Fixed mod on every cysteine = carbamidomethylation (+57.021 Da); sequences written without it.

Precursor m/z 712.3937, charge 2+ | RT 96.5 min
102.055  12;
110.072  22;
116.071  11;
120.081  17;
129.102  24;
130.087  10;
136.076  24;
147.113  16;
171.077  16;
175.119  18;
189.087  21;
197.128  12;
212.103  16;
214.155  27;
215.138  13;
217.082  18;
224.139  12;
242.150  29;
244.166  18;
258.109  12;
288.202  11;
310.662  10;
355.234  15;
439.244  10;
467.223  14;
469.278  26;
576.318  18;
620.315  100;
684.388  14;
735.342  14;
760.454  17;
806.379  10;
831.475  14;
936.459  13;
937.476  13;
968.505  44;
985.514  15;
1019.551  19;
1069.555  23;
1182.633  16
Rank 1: QLITPDSSLPQPK
Est. probability: 0.99
Could also be: none close
Modified residues: none | Formula: C63H106N16O21 | Monoisotopic mass: 1422.7718 Da | Precursor error: +0.7 ppm | Explained intensity: 34% | Cleavages seen: 6 of 12 | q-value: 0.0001 | From protein: Sodium- and chloride-dependent betaine transporter (SLC6A12, P48065) | Location: 571-583 | Protein's organism: Homo sapiens | Measured neutral mass: 1422.773 Da
Peak annotations: 147.11 is y(1) | 244.17 is y(2) | 469.28 is y(4) | 968.51 is y(9) | 1069.56 is y(10) | 1182.63 is y(11) | 242.15 is b(2) | 355.23 is b(3) | 129.10 is y(1)-H2O | 130.09 is y(1)-NH3 | 224.14 is b(2)-H2O | 214.16 is a(2)

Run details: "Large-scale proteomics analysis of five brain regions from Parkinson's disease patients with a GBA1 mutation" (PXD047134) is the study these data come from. Taxon: Homo sapiens. Sample conditions: material: brain tissue; clinical group: idiopathic Parkinson's disease. Protease used: trypsin. Acquisition: HCD on Q Exactive HF.